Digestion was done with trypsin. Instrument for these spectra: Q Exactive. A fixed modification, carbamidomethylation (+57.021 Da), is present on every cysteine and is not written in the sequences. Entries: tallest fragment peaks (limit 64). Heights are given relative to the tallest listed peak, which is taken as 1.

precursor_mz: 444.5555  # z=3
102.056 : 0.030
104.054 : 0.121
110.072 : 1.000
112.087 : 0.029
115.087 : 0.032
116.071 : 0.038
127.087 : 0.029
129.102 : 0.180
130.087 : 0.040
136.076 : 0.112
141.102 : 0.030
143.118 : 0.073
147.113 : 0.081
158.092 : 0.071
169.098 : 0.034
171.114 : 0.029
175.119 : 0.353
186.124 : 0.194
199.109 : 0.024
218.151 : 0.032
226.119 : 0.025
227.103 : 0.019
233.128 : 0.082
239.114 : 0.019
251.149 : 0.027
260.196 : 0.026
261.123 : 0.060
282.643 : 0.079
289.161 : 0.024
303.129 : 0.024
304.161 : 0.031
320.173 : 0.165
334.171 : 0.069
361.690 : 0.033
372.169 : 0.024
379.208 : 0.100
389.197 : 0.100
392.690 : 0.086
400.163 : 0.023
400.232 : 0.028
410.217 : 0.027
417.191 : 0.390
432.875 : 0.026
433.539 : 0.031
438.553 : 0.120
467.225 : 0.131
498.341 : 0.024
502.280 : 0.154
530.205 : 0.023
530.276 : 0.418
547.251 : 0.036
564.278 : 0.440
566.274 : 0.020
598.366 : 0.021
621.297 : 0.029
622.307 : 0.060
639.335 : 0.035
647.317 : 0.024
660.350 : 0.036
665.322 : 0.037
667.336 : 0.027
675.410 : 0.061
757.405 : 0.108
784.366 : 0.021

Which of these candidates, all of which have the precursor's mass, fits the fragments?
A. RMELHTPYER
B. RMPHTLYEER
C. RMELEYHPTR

RMELHTPYER, choice A.

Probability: 0.99
Fragment matches: imm E = 102.056 | imm M = 104.054 | imm H = 110.072 | imm R-NH3 = 112.087 | imm Y = 136.076 | y1-NH3 = 158.092 | internal TP-CO = 171.114 | y1 = 175.119 | internal TP = 199.109 | internal PY-CO = 233.128 | internal HT = 239.114 | internal LH = 251.149 | internal PY = 261.123 | y4^2 = 282.643 | y2 = 304.161 | b5^2 = 334.171 | a3 = 389.197 | y6-H2O^2 = 392.690 | b3-NH3 = 400.163 | b3 = 417.191 | precursor-H2O^3 = 438.553 | y3 = 467.225 | a4 = 502.280 | b4 = 530.276 | y4-NH3 = 547.251 | y4 = 564.278 | a5 = 639.335 | y5-H2O = 647.317 | y5 = 665.322 | b5 = 667.336